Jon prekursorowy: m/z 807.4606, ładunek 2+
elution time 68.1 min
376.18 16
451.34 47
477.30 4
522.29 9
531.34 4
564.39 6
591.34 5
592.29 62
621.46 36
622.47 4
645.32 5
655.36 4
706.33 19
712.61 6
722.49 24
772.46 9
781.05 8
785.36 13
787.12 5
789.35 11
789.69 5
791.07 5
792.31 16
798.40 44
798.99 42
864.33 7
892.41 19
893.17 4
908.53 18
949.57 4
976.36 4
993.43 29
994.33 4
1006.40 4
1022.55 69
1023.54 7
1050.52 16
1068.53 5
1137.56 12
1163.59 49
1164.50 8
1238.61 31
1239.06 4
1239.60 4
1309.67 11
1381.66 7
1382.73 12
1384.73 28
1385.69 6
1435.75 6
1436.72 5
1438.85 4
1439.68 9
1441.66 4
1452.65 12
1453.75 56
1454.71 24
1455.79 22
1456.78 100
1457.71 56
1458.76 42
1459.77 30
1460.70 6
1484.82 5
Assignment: (+304.21)-ATDNWTGLK(+304.21)
Probability: 0.99
Mods: a TMTpro tag on the N-terminus and a TMTpro tag on K9
Calculated monoisotopic mass: 1612.9070 Da
Mass error: -0.2 ppm
Explained intensity: 46%
Bond coverage: 8 of 8
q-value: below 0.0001
Protein match: UPF0182 protein KY5_5326 (KY5_5326, A0A291QFT9)
Location: 254-262
Organism: Streptomyces formicae
Observed mass: 1612.907 Da
Order not shown by the fragments: none
Identified fragments: 451.34: y1, 621.46: y3, 722.49: y4, 908.53: y5, 1022.55: y6, 1137.56: y7, 1238.61: y8, 376.18: b1, 477.30: b2, 592.29: b3, 706.33: b4, 892.41: b5, 993.43: b6, 1050.52: b7, 1163.59: b8, 976.36: b6-NH3, 864.33: a5, 798.40: parent-H2O^2+, 622.47: y3 13C, 994.33: b6 13C, 1023.54: y6 13C, 1164.50: b8 13C

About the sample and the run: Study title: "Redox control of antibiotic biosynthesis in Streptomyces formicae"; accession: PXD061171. This sample is of Streptomyces formicae origin. Conditions of this sample: material: whole-cell biomass; medium: SFM agar; time: 5 days growth. Proteins were subjected to digestion with trypsin. Precursors were fragmented using CID; instrument: Orbitrap Eclipse. Fragment m/z values are accurate only to about 0.5.